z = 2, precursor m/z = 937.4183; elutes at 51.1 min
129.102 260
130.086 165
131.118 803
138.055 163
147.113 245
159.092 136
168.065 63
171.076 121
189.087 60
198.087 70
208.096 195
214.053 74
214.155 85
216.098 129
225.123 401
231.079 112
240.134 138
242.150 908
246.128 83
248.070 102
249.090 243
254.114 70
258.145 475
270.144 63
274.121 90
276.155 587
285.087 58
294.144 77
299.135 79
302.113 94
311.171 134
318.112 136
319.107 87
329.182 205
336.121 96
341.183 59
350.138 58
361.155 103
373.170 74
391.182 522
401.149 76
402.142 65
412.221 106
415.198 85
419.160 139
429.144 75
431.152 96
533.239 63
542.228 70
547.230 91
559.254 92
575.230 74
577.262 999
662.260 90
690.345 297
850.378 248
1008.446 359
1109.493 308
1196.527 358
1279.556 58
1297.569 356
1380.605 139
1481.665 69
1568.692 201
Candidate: LQSTM[+15.9949]TSTASC[+57.0215]IWDEK
Assignment confidence: 99%
Competing matches: nothing close
Modified residues: oxidation on M5 and carbamidomethylation on C11; Formula: C77H124N20O30S2; Monoisotopic mass: 1872.8234 Da; Precursor error: -0.7 ppm; Backbone bonds with an ion: 12 of 15; Protein match: Oligoendopeptidase F, putative (TDE_2001, Q73L64); Location: 169-184; Precursor neutral mass: 1872.822 Da; Order not shown by the fragments: L1-Q2, T4-M5, A9-S10
Assignments:
129.102 260 y1-18
130.086 165 y1-17
131.118 803 unknown
138.055 163 unknown
147.113 245 y1
159.092 136 immonium W
168.065 63 unknown
171.076 121 int(ST-18)
189.087 60 int(ST)
198.087 70 int(QS-18)
208.096 195 unknown
214.053 74 unknown
214.155 85 a2
216.098 129 int(QS)
225.123 401 b2-17
231.079 112 int(TM[+15.9949]-18)
240.134 138 unknown
242.150 908 b2
246.128 83 int(C[+57.0215]I-28)
248.070 102 int(SC[+57.0215])
249.090 243 int(TM[+15.9949])
254.114 70 unknown
258.145 475 y2-18
270.144 63 unknown
274.121 90 int(C[+57.0215]I)
276.155 587 y2
285.087 58 unknown
294.144 77 unknown
299.135 79 unknown
302.113 94 int(WD)
311.171 134 b3-18
318.112 136 int(STM[+15.9949]-18)
319.107 87 int(ASC[+57.0215])
329.182 205 b3
336.121 96 int(STM[+15.9949])
341.183 59 unknown
350.138 58 int(TM[+15.9949]T)
361.155 103 int(SC[+57.0215]I)
373.170 74 y3-18
391.182 522 y3
401.149 76 unknown
402.142 65 unknown
412.221 106 b4-18
415.198 85 int(IWD)
419.160 139 unknown
429.144 75 unknown
431.152 96 unknown
533.239 63 unknown
542.228 70 unknown
547.230 91 int(SC[+57.0215]IW)
559.254 92 b5-18
575.230 74 int(C[+57.0215]IWD)
577.262 999 b5
662.260 90 unknown
690.345 297 y5
850.378 248 y6
1008.446 359 y8
1109.493 308 y9
1196.527 358 y10
1279.556 58 b12-18
1297.569 356 b12
1380.605 139 y12-64
1481.665 69 y13-64
1568.692 201 y14-64

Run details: In terms of species, the sample is from Treponema denticola ATCC 35405. Sample conditions: strain: ATCC 35405. The proteins had been digested by trypsin. The instrument used was Q Exactive.